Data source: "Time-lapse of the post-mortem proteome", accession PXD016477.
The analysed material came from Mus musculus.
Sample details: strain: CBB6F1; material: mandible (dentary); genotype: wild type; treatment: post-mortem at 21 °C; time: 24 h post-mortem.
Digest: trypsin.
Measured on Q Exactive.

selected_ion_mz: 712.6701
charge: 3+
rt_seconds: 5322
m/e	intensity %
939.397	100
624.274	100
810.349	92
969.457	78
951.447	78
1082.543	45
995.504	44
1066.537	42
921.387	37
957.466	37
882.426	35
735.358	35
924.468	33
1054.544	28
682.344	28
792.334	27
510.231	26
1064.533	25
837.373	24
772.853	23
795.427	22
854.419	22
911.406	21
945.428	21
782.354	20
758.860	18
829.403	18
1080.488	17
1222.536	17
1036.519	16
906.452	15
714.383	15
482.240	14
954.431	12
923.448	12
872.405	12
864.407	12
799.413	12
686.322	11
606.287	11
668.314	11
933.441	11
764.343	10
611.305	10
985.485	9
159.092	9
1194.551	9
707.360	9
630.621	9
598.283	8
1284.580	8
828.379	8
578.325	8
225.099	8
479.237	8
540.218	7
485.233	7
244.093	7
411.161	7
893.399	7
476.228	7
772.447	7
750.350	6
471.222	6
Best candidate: HSEGVNWEPWKGHEFSIP (0.99)
Error: +1.1 ppm
Matched intensity: 46%
Bonds covered: 10 of 17
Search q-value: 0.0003
From protein: Tenascin-N (Tnn, Q80Z71)
Location: 1513-1530
Protein's organism: Mus musculus
Residues the ladder does not order: H1-S2, E3-G4, P9-W10, K11-H13, F15-S16, I17-P18
Fragment annotation: {"225.099": "b2 +HS", "411.161": "b4 +EG", "510.231": "b5 +V", "624.274": "b6 +N", "810.349": "b7 +W", "939.397": "b8 +E", "1222.536": "b10 +PW", "772.853": "b13^2+ +KGH", "837.373": "b14^2+ +E", "954.431": "b16^2+ +FS", "1082.543": "y9-H2O", "854.419": "y14-H2O^2+", "792.334": "b7-H2O", "921.387": "b8-H2O", "764.343": "b13-NH3^2+", "828.379": "b14-H2O^2+", "945.428": "b16-H2O^2+", "782.354": "a7", "911.406": "a8", "735.358": "PWKGHE internal", "159.092": "Imm-W"}